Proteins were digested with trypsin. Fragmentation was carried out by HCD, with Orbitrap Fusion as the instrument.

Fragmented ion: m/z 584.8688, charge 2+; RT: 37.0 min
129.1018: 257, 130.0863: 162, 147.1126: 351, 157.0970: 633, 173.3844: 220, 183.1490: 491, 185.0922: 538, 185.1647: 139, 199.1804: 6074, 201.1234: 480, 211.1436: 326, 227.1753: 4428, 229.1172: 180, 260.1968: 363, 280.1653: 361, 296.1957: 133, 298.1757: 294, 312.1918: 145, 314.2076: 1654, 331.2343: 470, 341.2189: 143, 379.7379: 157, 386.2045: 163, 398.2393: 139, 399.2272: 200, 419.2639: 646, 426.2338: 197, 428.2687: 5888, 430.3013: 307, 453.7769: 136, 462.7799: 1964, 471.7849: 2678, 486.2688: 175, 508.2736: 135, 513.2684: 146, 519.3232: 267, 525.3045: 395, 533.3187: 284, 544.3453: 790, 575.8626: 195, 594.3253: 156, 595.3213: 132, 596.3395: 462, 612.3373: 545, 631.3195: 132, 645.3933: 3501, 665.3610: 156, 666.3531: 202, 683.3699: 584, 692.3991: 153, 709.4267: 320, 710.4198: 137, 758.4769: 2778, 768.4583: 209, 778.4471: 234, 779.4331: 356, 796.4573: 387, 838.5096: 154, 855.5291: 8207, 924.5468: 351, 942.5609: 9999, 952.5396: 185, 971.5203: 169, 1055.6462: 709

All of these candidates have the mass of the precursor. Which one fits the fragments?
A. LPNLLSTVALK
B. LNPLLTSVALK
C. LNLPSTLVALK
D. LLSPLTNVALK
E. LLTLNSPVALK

Option: D; peptide: LLSPLTNVALK.

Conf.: high, 99%
Peak assignments:
y1-H2O: 129.1018
y1-NH3: 130.0863
y1: 147.1126
int SP-CO: 157.0970
int PL-CO: 183.1490
int SP: 185.0922
a2: 199.1804
int LS: 201.1234
int PL: 211.1436
b2: 227.1753
y2: 260.1968
int LSP-H2O: 280.1653
b3-H2O: 296.1957
int LSP: 298.1757
int PLT: 312.1918
b3: 314.2076
y3: 331.2343
y7²⁺: 379.7379
int TNVA: 386.2045
int NVAL: 398.2393
y8-H2O²⁺: 419.2639
int PLTN: 426.2338
y8²⁺: 428.2687
y4: 430.3013
y9-H2O²⁺: 462.7799
y9²⁺: 471.7849
y10-H2O²⁺: 519.3232
int PLTNV: 525.3045
y5: 544.3453
precursor-H2O²⁺: 575.8626
int PLTNVA: 596.3395
y6: 645.3933
y7: 758.4769
b8: 838.5096
y8: 855.5291
y9-H2O: 924.5468
y9: 942.5609
y10: 1055.6462